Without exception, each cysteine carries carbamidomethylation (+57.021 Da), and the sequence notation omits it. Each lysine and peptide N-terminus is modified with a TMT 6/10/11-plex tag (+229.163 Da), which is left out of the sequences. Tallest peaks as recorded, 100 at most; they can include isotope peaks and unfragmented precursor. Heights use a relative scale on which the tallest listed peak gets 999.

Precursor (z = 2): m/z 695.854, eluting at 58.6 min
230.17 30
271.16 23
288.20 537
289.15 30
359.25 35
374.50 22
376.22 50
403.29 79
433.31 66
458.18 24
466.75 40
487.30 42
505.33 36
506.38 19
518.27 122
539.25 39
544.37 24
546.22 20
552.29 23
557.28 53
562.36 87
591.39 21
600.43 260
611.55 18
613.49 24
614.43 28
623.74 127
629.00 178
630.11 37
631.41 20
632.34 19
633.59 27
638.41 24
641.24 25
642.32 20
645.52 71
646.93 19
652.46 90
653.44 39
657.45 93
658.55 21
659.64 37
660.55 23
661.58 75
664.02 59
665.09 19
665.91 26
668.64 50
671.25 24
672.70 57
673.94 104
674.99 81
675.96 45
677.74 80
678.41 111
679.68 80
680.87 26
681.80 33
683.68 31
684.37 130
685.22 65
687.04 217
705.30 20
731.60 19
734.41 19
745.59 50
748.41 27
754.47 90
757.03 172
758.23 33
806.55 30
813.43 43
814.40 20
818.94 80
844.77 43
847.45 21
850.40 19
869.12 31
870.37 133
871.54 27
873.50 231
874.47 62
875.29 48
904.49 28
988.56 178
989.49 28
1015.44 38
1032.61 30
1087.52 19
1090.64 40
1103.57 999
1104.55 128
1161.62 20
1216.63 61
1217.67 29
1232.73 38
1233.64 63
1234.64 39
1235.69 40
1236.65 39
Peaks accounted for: 288.20 y2, 403.29 y3, 518.27 y4, 734.41 y6, 847.45 y7, 904.49 y8, 1032.61 y9, 359.25 b1, 487.30 b2, 544.37 b3, 657.45 b4, 873.50 b6, 988.56 b7, 1103.57 b8, 1216.63 b9, 687.04 precursor-H2O²⁺, 658.55 b4 M+1, 874.47 b6 M+1, 989.49 b7 M+1, 1104.55 b8 M+1, 1217.67 b9 M+1
Proposed peptide: EQGITDDDLR
Probability: 99%
PTMs: only the fixed ones
Elemental formula: C54[13C]4H96N15[15N]O23
Calculated monoisotopic mass: 1389.6939 Da
Explained intensity: 43%
Bond coverage: 8 of 9
Protein: Terminal uridylyltransferase 4 (Tut4, B2RX14)
Location: 385-394
Species: Mus musculus
Precursor neutral mass: 1389.693 Da
Order not shown by the fragments: T5-D6

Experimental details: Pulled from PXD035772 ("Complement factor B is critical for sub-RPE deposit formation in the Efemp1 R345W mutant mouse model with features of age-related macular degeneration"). Species sampled: Mus musculus. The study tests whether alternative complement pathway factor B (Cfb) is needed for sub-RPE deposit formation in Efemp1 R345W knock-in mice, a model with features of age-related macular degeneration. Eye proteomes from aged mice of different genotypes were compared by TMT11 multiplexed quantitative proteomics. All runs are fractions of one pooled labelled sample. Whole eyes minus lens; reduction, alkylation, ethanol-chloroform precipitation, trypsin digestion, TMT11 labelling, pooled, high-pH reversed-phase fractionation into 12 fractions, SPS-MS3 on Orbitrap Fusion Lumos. Cleavage enzyme: trypsin. Instrument: Orbitrap Fusion Lumos, CID. Expect fragment mass errors of up to 0.5 m/z.